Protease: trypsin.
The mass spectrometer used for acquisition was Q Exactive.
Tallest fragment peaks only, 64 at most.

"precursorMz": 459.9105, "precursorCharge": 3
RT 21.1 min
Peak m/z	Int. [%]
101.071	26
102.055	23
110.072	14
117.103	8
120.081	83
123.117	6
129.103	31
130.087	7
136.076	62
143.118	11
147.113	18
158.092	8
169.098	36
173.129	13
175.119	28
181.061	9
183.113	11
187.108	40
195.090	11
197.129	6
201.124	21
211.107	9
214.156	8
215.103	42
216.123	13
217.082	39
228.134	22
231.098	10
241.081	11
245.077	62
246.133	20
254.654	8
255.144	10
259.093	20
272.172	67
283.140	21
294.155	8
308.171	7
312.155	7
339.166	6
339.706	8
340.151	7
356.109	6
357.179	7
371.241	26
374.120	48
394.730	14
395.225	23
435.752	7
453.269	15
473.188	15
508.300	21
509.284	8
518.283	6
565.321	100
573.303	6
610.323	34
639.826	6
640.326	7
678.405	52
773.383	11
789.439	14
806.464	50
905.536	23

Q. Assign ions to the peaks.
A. 175.12 = y1; 565.32 = y4; 678.41 = y5; 339.71 = y5^2; 806.46 = y6; 259.09 = b2; 158.09 = y1-NH3; 789.44 = y6-NH3; 394.73 = y6-H2O^2; 395.23 = y6-NH3^2; 241.08 = b2-H2O; 102.06 = a1; 231.10 = a2; 101.07 = immonium Q; 120.08 = immonium F

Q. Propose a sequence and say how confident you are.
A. EELEAQLSRFR
Estimated probability: 0.99

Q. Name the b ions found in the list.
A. b2.